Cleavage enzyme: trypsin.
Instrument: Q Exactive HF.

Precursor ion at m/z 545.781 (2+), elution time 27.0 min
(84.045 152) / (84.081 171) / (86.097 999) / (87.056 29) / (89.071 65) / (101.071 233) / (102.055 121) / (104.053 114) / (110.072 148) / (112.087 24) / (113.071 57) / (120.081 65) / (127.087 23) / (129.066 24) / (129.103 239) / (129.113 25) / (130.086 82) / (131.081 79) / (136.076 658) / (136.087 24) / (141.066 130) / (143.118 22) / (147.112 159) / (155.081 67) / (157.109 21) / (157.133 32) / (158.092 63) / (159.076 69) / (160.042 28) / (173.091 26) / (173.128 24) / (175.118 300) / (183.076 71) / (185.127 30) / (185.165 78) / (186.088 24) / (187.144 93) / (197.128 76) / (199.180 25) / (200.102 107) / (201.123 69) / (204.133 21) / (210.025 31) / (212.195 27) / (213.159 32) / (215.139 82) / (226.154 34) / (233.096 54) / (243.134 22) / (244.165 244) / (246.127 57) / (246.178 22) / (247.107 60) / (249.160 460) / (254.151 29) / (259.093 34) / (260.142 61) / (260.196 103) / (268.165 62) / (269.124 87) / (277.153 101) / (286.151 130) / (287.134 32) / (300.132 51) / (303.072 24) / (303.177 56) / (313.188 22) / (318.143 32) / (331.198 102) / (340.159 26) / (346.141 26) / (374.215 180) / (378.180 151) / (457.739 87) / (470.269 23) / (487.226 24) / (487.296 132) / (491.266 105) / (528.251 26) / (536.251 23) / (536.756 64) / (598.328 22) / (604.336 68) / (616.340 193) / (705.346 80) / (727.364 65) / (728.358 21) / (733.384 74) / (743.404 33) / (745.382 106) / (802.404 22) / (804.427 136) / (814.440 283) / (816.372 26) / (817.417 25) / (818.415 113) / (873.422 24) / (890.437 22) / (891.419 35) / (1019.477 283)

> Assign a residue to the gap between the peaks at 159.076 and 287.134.
A residue mass of 128.059, that of glutamine (Q), matches the observed gap of 128.058.

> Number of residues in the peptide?
It has 10 residues.

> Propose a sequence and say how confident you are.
{"GTQAEIIC(cam)AK": "85%", "GTQAEILC(cam)AK": "15%"}
The I/L forms fit the peaks equally well.

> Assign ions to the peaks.
* 84.045 = immonium E-H2O
* 84.081 = immonium K-NH3
* 86.097 = immonium L/I
* 101.071 = immonium Q
* 102.055 = immonium E
* 129.103 = y1-H2O
* 130.086 = y1-NH3
* 131.081 = a2
* 141.066 = b2-H2O
* 147.112 = y1
* 159.076 = b2
* 201.123 = y2-NH3
* 269.124 = b3-H2O
* 287.134 = b3
* 340.159 = b4-H2O
* 378.180 = y3
* 457.739 = y8-H2O++
* 491.266 = y4
* 733.384 = y6
* 804.427 = y7
* 873.422 = b8

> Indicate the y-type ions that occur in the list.
y1, y3, y4, y6 and y7.

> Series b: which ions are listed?
b2, b3 and b8.

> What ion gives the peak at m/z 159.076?
The annotation at m/z 159.076 is b2, which stands for the first 2 residues (GT), charge 1+.